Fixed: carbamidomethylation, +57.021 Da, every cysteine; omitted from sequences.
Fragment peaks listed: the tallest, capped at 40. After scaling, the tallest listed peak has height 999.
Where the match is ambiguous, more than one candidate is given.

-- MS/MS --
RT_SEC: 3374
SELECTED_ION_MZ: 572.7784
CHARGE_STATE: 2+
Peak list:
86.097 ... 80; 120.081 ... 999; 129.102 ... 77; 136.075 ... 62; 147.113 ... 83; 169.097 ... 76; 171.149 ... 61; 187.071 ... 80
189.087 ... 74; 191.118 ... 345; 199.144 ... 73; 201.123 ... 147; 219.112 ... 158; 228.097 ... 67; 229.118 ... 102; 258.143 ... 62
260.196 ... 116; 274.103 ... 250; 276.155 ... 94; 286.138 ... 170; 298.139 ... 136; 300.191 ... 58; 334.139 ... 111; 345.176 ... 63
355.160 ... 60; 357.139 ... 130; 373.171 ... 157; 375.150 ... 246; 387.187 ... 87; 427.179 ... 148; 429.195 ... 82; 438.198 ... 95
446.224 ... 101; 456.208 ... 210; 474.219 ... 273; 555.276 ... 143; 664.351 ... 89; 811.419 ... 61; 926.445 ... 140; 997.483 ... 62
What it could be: {"FADFTSTDLK": "99%"}
Mods: none; Molecular formula: C52H77N11O18; Error: -2.2 ppm; Matched intensity: 41%; Taxon: Segatella baroniae
Fragment ions:
m/z 147.113: y(1)
m/z 260.196: y(2)
m/z 664.351: y(6)
m/z 811.419: y(7)
m/z 926.445: y(8)
m/z 997.483: y(9)
m/z 219.112: b(2)
m/z 334.139: b(3)
m/z 129.102: y(1)-H2O
m/z 191.118: a(2)
m/z 86.097: immonium L/I
m/z 120.081: immonium F

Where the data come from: The biological source of the sample is Segatella baroniae B14. Proteins were subjected to digestion with trypsin. Note that the data were acquired on Q Exactive HF with HCD fragmentation.